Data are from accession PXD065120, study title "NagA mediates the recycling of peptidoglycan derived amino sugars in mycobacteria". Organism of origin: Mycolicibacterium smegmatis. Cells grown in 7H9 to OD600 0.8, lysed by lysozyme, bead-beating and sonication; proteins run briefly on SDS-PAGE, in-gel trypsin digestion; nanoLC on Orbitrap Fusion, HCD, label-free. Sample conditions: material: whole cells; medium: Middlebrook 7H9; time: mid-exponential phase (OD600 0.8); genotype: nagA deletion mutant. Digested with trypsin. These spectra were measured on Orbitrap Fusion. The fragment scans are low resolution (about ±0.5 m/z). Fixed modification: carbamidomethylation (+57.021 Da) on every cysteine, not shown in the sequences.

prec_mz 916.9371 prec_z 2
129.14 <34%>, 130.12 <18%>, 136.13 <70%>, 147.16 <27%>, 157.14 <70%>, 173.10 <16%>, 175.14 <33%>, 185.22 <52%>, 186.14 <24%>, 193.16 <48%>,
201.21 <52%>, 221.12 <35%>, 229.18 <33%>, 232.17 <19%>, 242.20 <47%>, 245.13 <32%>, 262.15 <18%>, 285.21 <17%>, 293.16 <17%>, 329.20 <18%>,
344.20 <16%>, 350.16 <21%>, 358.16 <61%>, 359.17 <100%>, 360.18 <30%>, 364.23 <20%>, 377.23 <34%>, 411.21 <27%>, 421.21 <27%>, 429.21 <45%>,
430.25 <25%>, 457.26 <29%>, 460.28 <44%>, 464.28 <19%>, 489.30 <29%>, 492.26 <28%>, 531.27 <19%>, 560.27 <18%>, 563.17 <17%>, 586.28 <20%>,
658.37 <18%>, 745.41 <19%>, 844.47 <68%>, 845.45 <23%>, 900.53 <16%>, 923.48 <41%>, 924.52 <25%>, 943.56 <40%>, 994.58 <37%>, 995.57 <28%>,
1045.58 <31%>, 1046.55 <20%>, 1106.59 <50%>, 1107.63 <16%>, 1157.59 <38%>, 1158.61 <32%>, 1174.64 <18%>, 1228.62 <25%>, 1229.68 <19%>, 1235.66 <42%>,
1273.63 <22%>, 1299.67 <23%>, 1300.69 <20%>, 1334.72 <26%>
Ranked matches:
1. AIGYEAAYAGTSFATPDK, probability 0.99
Chemical formula: C83H121N19O28; Mass error: -1.7 ppm; Share of listed intensity explained: 44%; Backbone bonds with an ion: 12 of 17; Source protein: Modulator of DNA gyrase (MSMEG_4464, A0R0P9); Organism: Mycolicibacterium smegmatis; Stretches of unproven order: A1-I2, Y4-E5, G10-F13
Ion assignments: 129.14 -> y1-18 | 136.13 -> immonium Y | 147.16 -> y1 | 157.14 -> a2 | 185.22 -> b2 | 242.20 -> b3 | 245.13 -> y2-17 | 262.15 -> y2 | 359.17 -> y3 | 360.18 -> y3 isotope | 377.23 -> a4 | 460.28 -> y4 | 531.27 -> y5 | 658.37 -> b7-18 | 923.48 -> y9 | 924.52 -> y9 isotope | 994.58 -> y10 | 995.57 -> y10 isotope | 1157.59 -> y11 | 1158.61 -> y11 isotope | 1228.62 -> y12 | 1229.68 -> y12 isotope | 1299.67 -> y13 | 1300.69 -> y13 isotope